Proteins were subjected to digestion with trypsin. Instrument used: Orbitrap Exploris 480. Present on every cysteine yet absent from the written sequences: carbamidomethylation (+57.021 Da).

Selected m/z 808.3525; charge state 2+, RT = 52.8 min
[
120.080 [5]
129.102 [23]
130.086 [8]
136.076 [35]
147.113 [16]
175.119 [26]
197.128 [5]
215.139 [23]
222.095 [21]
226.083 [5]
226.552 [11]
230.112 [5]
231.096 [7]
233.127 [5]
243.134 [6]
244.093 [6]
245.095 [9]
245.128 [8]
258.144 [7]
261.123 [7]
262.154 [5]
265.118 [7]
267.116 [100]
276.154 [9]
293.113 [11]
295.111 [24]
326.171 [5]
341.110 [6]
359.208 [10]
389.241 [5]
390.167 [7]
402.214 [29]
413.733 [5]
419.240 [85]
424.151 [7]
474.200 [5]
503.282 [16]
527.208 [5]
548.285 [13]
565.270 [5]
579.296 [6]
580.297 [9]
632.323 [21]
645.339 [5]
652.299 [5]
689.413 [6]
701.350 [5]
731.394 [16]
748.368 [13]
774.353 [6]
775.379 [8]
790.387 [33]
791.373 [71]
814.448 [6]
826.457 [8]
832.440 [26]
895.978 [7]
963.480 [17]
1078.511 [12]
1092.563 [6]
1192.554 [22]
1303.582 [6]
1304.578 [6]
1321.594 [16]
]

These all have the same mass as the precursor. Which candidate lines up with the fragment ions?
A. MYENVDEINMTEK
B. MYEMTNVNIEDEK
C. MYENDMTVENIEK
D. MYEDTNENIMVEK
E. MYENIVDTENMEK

The answer is C.

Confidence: 0.99
Fragment assignments: a2 = 267.12 | immonium Y = 136.08 | y7 = 832.44 | b2 = 295.11 | y1-H2O = 129.10 | int. IE-CO = 215.14 | y10 = 1192.55 | y5 = 632.32 | y8 = 963.48 | y1 = 147.11 | y11 = 1321.59 | y6 = 731.39 | y4 = 503.28 | y9 = 1078.51 | int. YE = 293.11 | y2 = 276.15 | y1-NH3 = 130.09 | int. YE-CO = 265.12 | y2-H2O = 258.14 | b3 = 424.15 | y11-NH3 = 1304.58 | int. IE = 243.13 | y11-H2O = 1303.58 | int. EN = 244.09 | int. EN-H2O = 226.08 | y3 = 389.24 | y11-H2O 2+ = 652.30